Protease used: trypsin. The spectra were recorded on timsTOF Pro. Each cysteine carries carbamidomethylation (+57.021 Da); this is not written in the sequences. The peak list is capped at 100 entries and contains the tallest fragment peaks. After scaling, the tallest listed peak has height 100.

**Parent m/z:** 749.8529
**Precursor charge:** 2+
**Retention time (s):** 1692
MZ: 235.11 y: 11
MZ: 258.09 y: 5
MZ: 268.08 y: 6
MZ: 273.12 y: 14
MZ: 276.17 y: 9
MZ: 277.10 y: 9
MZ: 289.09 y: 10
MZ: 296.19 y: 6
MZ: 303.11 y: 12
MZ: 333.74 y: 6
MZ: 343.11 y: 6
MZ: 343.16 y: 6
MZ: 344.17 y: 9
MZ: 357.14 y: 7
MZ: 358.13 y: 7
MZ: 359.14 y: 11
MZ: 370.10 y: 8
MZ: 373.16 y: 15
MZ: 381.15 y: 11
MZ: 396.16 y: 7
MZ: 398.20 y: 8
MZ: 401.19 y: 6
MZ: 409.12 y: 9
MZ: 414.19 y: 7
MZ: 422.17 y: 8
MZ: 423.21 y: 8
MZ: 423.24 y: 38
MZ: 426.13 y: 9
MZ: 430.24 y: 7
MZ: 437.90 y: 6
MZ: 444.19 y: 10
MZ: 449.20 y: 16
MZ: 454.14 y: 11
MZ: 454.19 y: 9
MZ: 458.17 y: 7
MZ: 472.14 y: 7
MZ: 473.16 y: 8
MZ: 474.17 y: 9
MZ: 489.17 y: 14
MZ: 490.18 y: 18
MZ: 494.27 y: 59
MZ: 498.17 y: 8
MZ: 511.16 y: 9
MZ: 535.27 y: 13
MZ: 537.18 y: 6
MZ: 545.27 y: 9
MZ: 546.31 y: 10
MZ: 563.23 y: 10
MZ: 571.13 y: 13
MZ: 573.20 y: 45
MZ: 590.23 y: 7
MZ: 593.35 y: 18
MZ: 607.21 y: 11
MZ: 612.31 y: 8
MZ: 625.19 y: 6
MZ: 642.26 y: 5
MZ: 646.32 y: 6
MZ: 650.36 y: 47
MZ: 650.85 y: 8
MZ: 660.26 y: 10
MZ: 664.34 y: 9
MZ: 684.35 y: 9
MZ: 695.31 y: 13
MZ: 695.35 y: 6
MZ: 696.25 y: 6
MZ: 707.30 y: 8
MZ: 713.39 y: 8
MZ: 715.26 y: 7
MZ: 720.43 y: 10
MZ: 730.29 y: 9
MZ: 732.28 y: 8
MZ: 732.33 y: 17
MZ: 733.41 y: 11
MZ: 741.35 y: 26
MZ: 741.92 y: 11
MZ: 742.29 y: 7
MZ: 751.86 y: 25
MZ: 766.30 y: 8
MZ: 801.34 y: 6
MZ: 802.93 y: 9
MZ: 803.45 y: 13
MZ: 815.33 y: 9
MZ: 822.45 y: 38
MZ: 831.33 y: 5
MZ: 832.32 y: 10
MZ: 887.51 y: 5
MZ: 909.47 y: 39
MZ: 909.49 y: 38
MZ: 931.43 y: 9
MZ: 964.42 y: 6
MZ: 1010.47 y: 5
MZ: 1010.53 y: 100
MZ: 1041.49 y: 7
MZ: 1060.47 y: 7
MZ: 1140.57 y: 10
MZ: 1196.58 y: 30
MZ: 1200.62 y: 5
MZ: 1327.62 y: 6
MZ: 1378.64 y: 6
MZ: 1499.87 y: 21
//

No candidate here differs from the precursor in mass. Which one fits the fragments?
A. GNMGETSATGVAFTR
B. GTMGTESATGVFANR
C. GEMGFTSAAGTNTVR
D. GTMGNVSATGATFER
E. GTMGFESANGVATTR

A. Matching b and y ions: 13 for A, 0 for B, 0 for C, 0 for D and 1 for E.

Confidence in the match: 0.99
Matched peaks: 276.17 [y2] | 303.11 [b3] | 343.11 [b4-NH3] | 423.24 [y3] | 472.14 [b5-NH3] | 489.17 [b5] | 494.27 [y4] | 573.20 [b6-NH3] | 590.23 [b6] | 593.35 [y5] | 650.36 [y6] | 730.29 [b8-H2O] | 733.41 [y7-H2O] | 741.35 [p-NH3++] | 822.45 [y8] | 831.33 [b9-H2O] | 832.32 [b9-NH3] | 909.47 [y9] | 1010.53 [y10] | 1196.58 [y12] | 1327.62 [y13]